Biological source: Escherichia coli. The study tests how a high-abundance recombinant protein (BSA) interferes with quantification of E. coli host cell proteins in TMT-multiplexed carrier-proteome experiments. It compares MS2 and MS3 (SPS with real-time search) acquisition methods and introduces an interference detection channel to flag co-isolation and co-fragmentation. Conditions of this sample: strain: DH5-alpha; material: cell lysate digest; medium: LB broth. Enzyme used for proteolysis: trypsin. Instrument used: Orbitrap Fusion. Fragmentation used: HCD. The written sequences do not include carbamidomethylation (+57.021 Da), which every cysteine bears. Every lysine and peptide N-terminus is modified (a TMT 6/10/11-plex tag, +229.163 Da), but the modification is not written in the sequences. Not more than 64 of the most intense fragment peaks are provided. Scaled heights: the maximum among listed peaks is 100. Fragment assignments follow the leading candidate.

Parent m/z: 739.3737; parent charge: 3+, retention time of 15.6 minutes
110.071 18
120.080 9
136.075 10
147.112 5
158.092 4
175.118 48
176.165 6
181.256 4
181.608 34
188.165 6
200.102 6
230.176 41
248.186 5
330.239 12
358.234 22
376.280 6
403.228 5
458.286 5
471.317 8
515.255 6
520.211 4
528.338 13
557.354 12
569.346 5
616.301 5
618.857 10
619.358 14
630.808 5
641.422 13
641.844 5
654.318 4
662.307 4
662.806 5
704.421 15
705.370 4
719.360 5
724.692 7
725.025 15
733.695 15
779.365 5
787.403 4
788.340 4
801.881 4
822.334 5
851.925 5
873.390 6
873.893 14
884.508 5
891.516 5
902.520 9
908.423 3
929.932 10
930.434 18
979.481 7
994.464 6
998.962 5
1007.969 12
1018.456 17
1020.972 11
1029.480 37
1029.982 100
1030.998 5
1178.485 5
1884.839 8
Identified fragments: none made
Sequence: unknown
Observed mass: 2215.099 Da